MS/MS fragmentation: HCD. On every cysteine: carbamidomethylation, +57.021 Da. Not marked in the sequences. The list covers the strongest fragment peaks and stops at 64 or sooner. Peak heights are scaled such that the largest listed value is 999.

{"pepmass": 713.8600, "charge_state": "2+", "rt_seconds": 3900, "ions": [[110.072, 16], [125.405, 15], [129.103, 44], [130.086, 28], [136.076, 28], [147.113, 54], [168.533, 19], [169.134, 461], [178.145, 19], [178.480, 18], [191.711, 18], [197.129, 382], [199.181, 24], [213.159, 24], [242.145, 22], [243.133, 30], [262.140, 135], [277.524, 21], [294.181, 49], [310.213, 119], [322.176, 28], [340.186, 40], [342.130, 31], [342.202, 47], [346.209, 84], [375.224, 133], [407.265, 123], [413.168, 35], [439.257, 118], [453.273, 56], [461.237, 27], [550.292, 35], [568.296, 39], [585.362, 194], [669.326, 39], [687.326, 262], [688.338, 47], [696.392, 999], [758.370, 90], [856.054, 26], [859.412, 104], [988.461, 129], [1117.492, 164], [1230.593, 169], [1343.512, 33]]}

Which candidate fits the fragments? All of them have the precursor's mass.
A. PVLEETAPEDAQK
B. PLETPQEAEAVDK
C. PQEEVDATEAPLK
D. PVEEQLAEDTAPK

A
Counting the matched b and y ions gives 13 for A, 3 for B, 1 for C and 3 for D.

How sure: firm
Peak annotations: 129.103 y1-18, 130.086 y1-17, 147.113 y1, 169.134 a2, 197.129 b2, 213.159 int VL, 243.133 int LE, 310.213 b3, 342.130 int PED, 342.202 int VLE, 346.209 y3, 413.168 int APED, 439.257 b4, 461.237 y4, 550.292 b5-18, 568.296 b5, 669.326 y6-18, 687.326 y6, 758.370 y7, 859.412 y8, 988.461 y9, 1117.492 y10, 1230.593 y11